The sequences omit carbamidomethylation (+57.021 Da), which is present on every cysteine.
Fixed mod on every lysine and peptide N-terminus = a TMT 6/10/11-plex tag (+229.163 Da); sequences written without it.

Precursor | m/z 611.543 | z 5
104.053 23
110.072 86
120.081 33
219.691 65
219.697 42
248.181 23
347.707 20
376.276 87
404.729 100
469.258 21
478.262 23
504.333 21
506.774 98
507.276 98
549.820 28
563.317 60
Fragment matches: 376.276 -> y1 +K; 504.333 -> y2 +Q; 347.707 -> b4^2; 404.729 -> b5^2 +N; 478.262 -> b6^2 +F; 506.774 -> b7^2 +G; 563.317 -> b8^2 +I; 469.258 -> b6-18^2; 104.053 -> imm. M; 110.072 -> imm. H; 120.081 -> imm. F; 507.276 -> b7^2 13C
Rank 1: VIHDNFGIVEGLMTTVHAITATQK
Probability: 90%
Alternatives: -
Chemical formula: C131[13C]8H227N33[15N]2O39S | Intensity explained: 81% | Taxon: Homo sapiens | Measured neutral mass: 3052.679 Da | Order not fixed by the main ion series: V1-D4, V9-T22

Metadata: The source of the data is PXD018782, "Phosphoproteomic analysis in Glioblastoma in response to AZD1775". The sample was prepared from Homo sapiens. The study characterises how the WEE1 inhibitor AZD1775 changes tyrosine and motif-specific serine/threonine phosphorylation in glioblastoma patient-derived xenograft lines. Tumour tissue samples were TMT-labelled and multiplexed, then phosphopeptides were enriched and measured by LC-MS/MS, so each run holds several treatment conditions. The digesting enzyme was trypsin. The experiment used HCD for fragmentation.